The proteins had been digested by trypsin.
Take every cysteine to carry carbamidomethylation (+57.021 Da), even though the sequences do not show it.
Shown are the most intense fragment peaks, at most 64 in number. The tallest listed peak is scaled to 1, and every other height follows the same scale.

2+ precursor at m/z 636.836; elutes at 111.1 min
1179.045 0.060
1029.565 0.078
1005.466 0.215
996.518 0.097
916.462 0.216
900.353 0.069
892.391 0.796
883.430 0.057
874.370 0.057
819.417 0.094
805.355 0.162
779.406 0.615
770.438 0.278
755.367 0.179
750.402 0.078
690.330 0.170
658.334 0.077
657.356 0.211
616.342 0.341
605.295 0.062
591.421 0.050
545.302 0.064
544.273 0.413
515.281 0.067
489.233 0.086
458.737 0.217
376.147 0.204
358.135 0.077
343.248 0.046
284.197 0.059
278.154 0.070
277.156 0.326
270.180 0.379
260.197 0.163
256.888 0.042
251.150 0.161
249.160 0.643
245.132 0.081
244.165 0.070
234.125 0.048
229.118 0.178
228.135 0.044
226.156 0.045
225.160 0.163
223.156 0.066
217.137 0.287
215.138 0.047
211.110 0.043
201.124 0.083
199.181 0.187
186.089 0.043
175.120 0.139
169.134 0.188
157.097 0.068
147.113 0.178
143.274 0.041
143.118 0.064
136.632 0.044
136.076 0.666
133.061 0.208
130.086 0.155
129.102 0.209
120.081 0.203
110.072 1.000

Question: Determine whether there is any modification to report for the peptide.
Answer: No, nothing to report.

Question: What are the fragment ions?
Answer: 147.113: y1 +K | 244.165: y2 +P | 755.367: y7 | 883.430: y8 +Q | 996.518: y9 +I | 277.156: b2 +IY | 129.102: y1-H2O | 130.086: y1-NH3 | 226.156: y2-H2O | 249.160: a2 | 186.089: internal GGA | 136.076: immonium Y

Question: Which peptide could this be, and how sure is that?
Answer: IYIQYYGGAPK - 0.99

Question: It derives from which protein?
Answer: Outer membrane protein (F7218_01440, A0A7K1NYR6, Helicobacter pylori), residues 125 to 135; it is shared, with other genes numbering 22.

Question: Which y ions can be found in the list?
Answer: y1, y2, y7, y8 and y9.

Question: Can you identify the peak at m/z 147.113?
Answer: The peak at m/z 147.113 is y1: the last residue (K), charge 1+.